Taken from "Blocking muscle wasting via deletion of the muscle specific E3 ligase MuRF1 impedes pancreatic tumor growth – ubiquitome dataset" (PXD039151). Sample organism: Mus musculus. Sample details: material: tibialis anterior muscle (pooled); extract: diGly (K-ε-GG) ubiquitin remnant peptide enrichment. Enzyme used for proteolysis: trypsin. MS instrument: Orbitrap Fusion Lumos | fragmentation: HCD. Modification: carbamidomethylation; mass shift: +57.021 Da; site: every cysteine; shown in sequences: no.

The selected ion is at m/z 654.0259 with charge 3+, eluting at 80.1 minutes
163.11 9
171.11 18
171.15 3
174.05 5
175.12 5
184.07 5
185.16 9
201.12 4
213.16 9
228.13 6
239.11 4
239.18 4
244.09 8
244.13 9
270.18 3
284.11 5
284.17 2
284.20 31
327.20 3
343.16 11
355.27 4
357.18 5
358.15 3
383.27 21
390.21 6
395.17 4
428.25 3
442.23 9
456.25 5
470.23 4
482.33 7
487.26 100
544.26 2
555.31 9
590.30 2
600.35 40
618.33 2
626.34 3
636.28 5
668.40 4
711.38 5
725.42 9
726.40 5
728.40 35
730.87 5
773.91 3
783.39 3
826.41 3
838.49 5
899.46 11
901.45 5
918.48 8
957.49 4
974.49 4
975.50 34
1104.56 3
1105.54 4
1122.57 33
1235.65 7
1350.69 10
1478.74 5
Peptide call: AVIVVQDIFGW[Trp->Kynurenin]QLPNTR - 0.90
Chemical formula: C90H142N24O25
Error: -1.0 ppm
Explained intensity: 83%
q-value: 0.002
Source protein: Carboxymethylenebutenolidase homolog (Cmbl, Q8R1G2)
Location: 44-60
Residues the ladder does not order: A1-V2, N15-T16
Fragment matches:
175.12 → y1
390.21 → y3
487.26 → y4
244.13 → y4++
600.35 → y5
728.40 → y6
918.48 → y7
975.50 → y8
1122.57 → y9
1235.65 → y10
618.33 → y10++
1350.69 → y11
1478.74 → y12
171.11 → b2
284.20 → b3
383.27 → b4
482.33 → b5
725.42 → b7
838.49 → b8
470.23 → y4-NH3
711.38 → y6-NH3
901.45 → y7-NH3
957.49 → y8-H2O
1104.56 → y9-H2O
1105.54 → y9-NH3
730.87 → y12-H2O++
355.27 → a4
185.16 → int. VI-CO
213.16 → int. VI
228.13 → int. VQ
244.09 → int. QD
327.20 → int. VVQ
343.16 → int. VQD
357.18 → int. QDI
395.17 → int. FGW[Trp->Kynurenin]
442.23 → int. VVQD
456.25 → int. VQDI